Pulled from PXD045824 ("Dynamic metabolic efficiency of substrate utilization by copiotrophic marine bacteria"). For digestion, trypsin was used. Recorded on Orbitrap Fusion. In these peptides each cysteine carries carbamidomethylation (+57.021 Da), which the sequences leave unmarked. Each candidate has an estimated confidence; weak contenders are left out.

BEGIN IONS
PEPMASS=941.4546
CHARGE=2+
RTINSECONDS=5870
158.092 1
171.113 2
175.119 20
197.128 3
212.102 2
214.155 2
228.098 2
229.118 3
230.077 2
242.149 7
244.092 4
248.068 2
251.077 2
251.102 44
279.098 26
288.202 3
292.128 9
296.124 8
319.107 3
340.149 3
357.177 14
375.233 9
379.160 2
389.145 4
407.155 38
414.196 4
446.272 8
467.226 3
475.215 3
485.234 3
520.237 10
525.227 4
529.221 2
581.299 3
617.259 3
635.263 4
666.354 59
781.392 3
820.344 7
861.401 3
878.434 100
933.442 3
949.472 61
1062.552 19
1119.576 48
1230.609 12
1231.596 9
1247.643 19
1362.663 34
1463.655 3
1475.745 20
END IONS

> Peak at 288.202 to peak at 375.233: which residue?
That is a gap of 87.031, so it matches serine (S) (residue mass 87.032).

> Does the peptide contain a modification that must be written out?
Negative.

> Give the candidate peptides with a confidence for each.
DYQLDQGLAPDGYASLR, 0.99

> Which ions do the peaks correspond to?
158.09 -> y1-NH3, 171.11 -> internal GL, 175.12 -> y1, 214.16 -> internal QL-CO, 229.12 -> internal LD, 242.15 -> internal QL, 244.09 -> internal DQ, 251.10 -> a2, 279.10 -> b2, 288.20 -> y2, 292.13 -> internal YQ, 357.18 -> internal QLD, 375.23 -> y3, 379.16 -> a3, 389.15 -> b3-H2O, 407.16 -> b3, 414.20 -> internal LDQG, 446.27 -> y4, 485.23 -> internal QLDQ, 520.24 -> b4, 617.26 -> b5-H2O, 635.26 -> b5, 666.35 -> y6, 820.34 -> b7, 861.40 -> y8-NH3, 878.43 -> y8, 949.47 -> y9, 1062.55 -> y10, 1119.58 -> y11, 1230.61 -> y12-NH3, 1247.64 -> y12, 1362.66 -> y13, 1475.75 -> y14

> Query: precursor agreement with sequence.
Theoretical m/z = 941.4525, thus error = +2.2 ppm.

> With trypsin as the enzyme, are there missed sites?
The peptide contains none.

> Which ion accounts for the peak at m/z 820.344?
m/z 820.344: b7, the first 7 residues (DYQLDQG), charge 1+.

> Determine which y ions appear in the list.
y1, y2, y3, y4, y6, y8, y9, y10, y11, y12, y13 and y14.